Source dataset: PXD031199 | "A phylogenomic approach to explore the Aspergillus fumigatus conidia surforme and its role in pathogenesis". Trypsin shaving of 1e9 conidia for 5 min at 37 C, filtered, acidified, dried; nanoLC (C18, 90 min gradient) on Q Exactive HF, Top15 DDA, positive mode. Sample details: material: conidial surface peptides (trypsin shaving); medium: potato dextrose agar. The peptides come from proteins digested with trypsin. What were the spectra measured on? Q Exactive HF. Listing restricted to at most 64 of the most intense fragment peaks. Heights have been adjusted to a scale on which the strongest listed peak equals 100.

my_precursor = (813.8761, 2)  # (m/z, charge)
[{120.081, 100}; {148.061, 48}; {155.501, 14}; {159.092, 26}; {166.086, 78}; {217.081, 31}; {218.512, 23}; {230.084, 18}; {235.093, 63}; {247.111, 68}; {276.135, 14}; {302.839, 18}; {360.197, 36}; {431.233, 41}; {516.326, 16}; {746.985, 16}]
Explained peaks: 148.061 y1 +E; 235.093 y2 +S; 247.111 b2 +VM[Oxidation]; 360.197 b3 +I; 431.233 b4 +A; 217.081 y2-H2O; 276.135 int AGF; 120.081 immonium F; 159.092 immonium W
First choice: VM[Oxidation]IAIGGWGDTAGFSE
Confidence in the match: probable
Mods: oxidation on M2
Chemical formula: C72H107N17O24S
Monoisotopic mass: 1625.7396 Da
Mass error: -1.2 ppm
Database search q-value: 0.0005
Precursor neutral mass: 1625.738 Da
Termini: one end was not made by the enzyme
Order not fixed by the main ion series: V1-M2, I5-F14